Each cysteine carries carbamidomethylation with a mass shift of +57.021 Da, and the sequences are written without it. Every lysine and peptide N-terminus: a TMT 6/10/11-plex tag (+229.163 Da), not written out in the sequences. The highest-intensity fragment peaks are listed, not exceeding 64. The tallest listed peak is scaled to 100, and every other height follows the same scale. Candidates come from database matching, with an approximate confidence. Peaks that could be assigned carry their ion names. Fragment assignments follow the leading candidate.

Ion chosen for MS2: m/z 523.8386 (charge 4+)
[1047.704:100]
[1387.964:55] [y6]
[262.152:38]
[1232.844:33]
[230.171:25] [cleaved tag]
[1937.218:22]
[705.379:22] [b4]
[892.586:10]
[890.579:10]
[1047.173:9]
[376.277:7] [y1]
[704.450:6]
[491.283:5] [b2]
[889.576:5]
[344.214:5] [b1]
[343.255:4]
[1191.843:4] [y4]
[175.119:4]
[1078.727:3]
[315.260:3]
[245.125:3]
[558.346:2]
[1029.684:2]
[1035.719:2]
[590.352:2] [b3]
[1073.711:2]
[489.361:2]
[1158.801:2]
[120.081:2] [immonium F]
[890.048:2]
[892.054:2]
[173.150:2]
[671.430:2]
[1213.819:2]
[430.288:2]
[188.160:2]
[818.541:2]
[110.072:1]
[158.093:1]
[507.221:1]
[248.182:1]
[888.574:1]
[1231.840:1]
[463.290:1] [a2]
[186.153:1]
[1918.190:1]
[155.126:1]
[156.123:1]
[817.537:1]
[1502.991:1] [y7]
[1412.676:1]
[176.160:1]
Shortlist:
1) NFVDPVTKKK | 99%
Modified residues: only the fixed ones | Chemical formula: C86[13C]16H170N18[15N]4O23 | Mass error: +1.2 ppm | Matched intensity: 31% | From protein: Desmoplakin (DSP, P15924) | Protein positions: 2171-2180 | Neutral mass: 2091.325 Da | Order not shown by the fragments: P5-V6, T7-K9

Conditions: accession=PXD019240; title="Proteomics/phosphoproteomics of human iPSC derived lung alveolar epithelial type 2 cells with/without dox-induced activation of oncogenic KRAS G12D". Sample source (organism): Homo sapiens. Conditions of this sample: strain: iPSC line with NKX2-1 GFP and SFTPC tdTomato reporters; material: iPSC-derived alveolar epithelial type 2 cells; genotype: doxycycline-inducible KRAS G12D in AAVS1; extract: whole proteome; tmt mix: doxycycline vs vehicle. The proteins were cleaved with trypsin. Data were collected on Q Exactive HF-X. The peak lists were processed by MaxQuant, which moves fragments of known charge to their 1+ m/z.